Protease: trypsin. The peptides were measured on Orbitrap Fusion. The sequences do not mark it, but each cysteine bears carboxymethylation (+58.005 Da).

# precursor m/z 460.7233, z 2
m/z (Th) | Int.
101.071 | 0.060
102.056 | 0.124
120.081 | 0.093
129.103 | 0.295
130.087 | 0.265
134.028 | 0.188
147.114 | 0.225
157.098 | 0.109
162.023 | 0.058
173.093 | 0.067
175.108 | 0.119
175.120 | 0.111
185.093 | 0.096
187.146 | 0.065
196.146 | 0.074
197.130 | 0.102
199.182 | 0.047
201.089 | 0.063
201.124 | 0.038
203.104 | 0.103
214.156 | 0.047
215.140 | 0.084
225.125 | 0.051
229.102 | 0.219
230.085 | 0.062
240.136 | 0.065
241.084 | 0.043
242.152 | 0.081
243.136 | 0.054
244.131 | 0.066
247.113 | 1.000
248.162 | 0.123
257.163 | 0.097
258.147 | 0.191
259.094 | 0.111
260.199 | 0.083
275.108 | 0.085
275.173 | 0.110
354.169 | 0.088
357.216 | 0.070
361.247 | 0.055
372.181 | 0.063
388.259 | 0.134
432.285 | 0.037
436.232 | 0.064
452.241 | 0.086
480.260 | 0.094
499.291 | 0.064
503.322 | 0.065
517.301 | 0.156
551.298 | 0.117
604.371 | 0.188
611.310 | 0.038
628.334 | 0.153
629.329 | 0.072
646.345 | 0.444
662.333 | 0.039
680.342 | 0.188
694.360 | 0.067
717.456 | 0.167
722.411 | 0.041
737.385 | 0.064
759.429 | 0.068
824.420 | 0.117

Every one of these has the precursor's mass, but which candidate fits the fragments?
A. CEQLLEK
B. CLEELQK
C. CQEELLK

B (CLEELQK). b and y ions that find a matching peak: 2 for A, 7 for B and 3 for C.

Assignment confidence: 99%
Marked peaks:
* 147.114 = y1
* 275.173 = y2
* 388.259 = y3
* 517.301 = y4
* 646.345 = y5
* 759.429 = y6
* 275.108 = b2
* 129.103 = y1-H2O
* 130.087 = y1-NH3
* 257.163 = y2-H2O
* 258.147 = y2-NH3
* 499.291 = y4-H2O
* 628.334 = y5-H2O
* 134.028 = a1
* 247.113 = a2
* 214.156 = int. LQ-CO
* 215.140 = int. LE-CO
* 225.125 = int. LE-H2O
* 241.084 = int. EE-H2O
* 242.152 = int. LQ
* 243.136 = int. LE
* 259.094 = int. EE
* 354.169 = int. LEE-H2O
* 372.181 = int. LEE
* 101.071 = Imm-Q
* 102.056 = Imm-E